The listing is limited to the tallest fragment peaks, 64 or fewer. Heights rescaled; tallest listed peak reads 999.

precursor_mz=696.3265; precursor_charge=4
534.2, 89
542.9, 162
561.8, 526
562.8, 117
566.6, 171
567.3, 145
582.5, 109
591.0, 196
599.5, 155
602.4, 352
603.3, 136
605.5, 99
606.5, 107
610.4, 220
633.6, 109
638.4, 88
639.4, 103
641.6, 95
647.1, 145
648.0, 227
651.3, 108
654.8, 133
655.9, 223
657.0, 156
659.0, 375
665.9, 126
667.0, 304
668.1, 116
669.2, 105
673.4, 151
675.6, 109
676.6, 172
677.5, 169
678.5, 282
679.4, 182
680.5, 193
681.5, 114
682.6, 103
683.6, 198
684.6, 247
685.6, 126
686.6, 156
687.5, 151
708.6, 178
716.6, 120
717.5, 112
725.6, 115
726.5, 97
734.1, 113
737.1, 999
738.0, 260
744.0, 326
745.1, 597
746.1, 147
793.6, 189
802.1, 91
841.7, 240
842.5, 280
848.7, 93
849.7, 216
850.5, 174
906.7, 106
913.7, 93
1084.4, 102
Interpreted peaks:
602.4,y10++
659.0,y11++
708.6,y12++
737.1,y13++
793.6,y14++
1084.4,b8+
734.1,b12++
Best candidate: YRYEQDDNP[+15.9949]LGVIGSFTYTEKDR
Certainty: 40%
Runners-up: none in contention
Measured neutral mass: 2781.277 Da

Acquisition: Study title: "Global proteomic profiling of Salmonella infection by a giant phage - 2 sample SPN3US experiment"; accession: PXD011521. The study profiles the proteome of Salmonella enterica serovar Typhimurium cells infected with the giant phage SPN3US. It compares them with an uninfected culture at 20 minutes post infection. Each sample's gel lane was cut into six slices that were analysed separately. The enzyme used for digestion was trypsin. Acquisition was done on LTQ Orbitrap Velos. MS2 resolution: low (0.5 m/z tolerance).